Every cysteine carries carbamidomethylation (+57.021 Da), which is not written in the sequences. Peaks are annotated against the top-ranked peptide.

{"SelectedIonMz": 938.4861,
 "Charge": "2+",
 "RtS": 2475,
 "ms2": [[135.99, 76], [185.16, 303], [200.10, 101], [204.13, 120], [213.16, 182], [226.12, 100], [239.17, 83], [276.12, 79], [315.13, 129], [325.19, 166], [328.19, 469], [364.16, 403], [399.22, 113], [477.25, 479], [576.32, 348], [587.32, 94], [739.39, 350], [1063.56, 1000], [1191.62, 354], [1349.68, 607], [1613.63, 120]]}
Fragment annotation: 185.16 is a2; 200.10 is int. AQ; 204.13 is y2; 213.16 is b2; 226.12 is int. PQ; 315.13 is int. DAQ; 325.19 is int. PQV; 328.19 is b3; 364.16 is y3; 399.22 is b4; 477.25 is y4; 576.32 is y5; 587.32 is int. PQVYV; 739.39 is y6; 1063.56 is y9; 1191.62 is y11; 1349.68 is y13
Leading candidate: VLDAQGTGAPQVYVLCGK (confidence 99%)
Modifications: only the fixed ones | Theoretical neutral mass: 1874.9560 Da | Precursor error: +0.9 ppm | Protein: Putative splicing factor 3b, subunit 3 (TGGT1_230960, A0A125YIG2) | Measured neutral mass: 1874.958 Da | Residues the ladder does not order: V1-L2, G6-T7, G8-A9, P10-V12, G17-K18

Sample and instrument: The specimen is from Toxoplasma gondii GT1. Digestion of the proteins employed trypsin. The mass spectrometer used for acquisition was Q Exactive Plus.